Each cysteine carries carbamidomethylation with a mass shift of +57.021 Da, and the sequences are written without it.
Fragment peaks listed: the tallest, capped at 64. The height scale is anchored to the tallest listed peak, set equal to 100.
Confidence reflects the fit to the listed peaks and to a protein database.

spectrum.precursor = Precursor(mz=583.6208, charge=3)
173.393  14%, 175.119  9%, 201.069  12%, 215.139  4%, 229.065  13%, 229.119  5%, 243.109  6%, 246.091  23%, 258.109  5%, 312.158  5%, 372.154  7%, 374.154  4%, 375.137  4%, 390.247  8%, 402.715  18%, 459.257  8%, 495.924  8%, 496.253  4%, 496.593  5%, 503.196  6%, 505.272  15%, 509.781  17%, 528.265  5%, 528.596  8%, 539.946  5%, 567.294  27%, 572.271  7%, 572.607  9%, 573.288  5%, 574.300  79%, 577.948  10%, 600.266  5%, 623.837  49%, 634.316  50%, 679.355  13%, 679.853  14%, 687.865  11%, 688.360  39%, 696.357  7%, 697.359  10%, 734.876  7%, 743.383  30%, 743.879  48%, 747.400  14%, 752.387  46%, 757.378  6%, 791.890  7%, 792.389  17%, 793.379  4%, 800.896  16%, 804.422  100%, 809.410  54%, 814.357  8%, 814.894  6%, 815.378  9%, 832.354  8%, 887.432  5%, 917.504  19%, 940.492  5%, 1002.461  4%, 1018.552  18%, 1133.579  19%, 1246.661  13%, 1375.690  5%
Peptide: MNQ(+0.98)QLDTLGIEDSKR (about even, 50%); or MNQQ(+0.98)LDTLGIEDSKR (about even, 50%)
Source protein: Polyribonucleotide nucleotidyltransferase (pnp, A0A0D8FYI0)
Position in protein: 382-396
Measured neutral mass: 1747.841 Da
Interpreted peaks, taking the likeliest candidate: 804.422 [y7], 809.410 [y14^2], 634.316 [y5], 623.837 [y11^2], 743.879 [y13-NH3^2], 752.387 [y13^2], 743.383 [y13-H2O^2], 567.294 [y10^2], 246.091 [b2], 1133.579 [y10], 917.504 [y8], 1018.552 [y9], 402.715 [y7^2], 509.781 [y9^2], 800.896 [y14-NH3^2], 505.272 [y4], 747.400 [y6], 679.853 [y12-NH3^2 isotope], 1246.661 [y11], 679.355 [y12-NH3^2], 229.065 [b2-NH3], 687.865 [y12^2], 577.948 [precursor-NH3^3], 175.119 [y1], 832.354 [b7], 459.257 [y8^2], 390.247 [y3], 372.154 [NQ(+0.98)Q internal], 503.196 [b4], 539.946 [y14^3], 258.109 [Q(+0.98)Q internal], 229.119 [LD internal], 1002.461 [b9], 375.137 [b3], 215.139 [TL internal]

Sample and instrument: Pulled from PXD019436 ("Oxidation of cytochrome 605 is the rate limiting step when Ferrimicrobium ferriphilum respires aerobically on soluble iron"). Species sampled: Ferrimicrobium acidiphilum DSM 19497. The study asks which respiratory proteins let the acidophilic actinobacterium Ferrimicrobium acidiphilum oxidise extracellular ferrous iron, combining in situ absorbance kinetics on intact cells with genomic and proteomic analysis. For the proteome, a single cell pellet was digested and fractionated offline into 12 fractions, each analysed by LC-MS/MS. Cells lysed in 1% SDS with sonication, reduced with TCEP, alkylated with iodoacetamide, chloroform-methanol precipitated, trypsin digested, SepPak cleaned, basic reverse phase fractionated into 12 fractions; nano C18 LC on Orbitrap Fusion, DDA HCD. Recorded for this sample: run type: fraction series; strain: DSM 19497; material: cells; fraction: basic reverse phase fraction 05. The protease used was trypsin. Data were collected with HCD fragmentation on Orbitrap Fusion.